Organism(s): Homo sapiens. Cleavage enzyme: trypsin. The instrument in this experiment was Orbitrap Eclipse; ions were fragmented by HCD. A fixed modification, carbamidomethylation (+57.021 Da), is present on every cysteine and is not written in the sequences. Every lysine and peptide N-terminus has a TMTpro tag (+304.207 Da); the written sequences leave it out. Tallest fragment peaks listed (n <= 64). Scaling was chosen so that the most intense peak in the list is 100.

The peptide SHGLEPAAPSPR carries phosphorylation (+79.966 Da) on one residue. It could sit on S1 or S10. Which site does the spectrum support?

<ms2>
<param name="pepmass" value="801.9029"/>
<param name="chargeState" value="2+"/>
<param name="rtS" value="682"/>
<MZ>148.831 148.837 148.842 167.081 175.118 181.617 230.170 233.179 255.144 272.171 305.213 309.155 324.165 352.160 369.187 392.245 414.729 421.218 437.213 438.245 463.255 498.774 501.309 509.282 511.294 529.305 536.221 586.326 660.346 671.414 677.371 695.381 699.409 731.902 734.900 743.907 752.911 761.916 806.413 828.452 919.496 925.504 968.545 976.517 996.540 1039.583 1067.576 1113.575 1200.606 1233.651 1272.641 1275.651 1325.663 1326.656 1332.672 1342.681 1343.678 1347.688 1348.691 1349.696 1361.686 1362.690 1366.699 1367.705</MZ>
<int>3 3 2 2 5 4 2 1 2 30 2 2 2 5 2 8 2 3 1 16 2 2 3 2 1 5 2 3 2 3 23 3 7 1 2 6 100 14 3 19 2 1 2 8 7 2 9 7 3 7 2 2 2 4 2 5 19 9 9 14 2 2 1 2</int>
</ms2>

The modified residue is S10: SHGLEPAAPS(ph)PR. S10, not S1, is consistent with b1 at 392.245, b5 at 828.452 and b8 at 1067.576.

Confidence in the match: 99%
Ions assigned:
175.118 → y1
255.144 → y2-NH3
272.171 → y2
305.213 → cleaved tag
392.245 → b1
437.213 → internal-HGLE
438.245 → y4-H3PO4
463.255 → b6(2+)
498.774 → b7(2+)
501.309 → a2
509.282 → y5-H3PO4
511.294 → b2-H2O
529.305 → b2
536.221 → y4
586.326 → b3
671.414 → a4
677.371 → y7-H3PO4
699.409 → b4
752.911 → precursor-H3PO4(2+)
806.413 → y8-H3PO4
828.452 → b5
919.496 → y9-H3PO4
925.504 → b6
968.545 → a7
976.517 → y10-H3PO4
996.540 → b7
1039.583 → a8
1067.576 → b8
1113.575 → y11-H3PO4
1233.651 → b10-H3PO4